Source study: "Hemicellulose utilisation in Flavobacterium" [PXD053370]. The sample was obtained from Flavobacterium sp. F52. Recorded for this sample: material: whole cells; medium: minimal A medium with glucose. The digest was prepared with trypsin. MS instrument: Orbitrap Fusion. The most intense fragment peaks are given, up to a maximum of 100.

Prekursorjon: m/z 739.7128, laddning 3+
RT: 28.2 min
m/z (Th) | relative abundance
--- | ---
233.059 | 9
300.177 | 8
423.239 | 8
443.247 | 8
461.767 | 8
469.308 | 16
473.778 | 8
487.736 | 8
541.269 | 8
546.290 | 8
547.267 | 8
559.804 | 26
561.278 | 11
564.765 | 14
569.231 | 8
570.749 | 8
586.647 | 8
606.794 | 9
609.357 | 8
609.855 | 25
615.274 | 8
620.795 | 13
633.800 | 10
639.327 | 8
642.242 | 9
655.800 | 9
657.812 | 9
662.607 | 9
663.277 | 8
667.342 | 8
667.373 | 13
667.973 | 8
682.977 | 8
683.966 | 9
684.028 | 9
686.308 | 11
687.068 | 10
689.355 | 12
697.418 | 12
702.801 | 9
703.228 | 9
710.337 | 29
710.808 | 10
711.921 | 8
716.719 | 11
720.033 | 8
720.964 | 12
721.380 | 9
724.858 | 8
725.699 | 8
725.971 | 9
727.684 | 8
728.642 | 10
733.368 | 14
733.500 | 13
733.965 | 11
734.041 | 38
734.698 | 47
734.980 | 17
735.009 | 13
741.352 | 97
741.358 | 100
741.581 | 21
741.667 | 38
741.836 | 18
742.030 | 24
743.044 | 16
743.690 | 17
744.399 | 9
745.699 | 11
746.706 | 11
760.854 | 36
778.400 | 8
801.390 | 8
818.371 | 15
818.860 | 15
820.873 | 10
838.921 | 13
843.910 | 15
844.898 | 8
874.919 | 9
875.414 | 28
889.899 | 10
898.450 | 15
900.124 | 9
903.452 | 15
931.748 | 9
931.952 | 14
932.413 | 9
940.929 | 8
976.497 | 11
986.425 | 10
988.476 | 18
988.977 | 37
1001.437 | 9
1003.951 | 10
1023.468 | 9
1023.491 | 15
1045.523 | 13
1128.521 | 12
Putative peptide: KINILDTPGHKDFAEDTFR
Assignment confidence: 0.90
Modified residues: none
Formula: C99H153N27O31
Precursor mass error: -2.7 ppm
Order not fixed by the main ion series: K1-I2, N3-I4, P8-H10, D12-D16, T17-R19
Fragment matches: {"423.24": "y3", "469.31": "b4", "564.77": "y9++", "609.36": "b11++", "697.42": "b6", "710.34": "y12++", "734.04": "p-NH3+++", "760.85": "y13++", "818.37": "y14++", "874.92": "y15++", "988.48": "y17++", "988.98": "y17++ 13C", "1128.52": "y9"}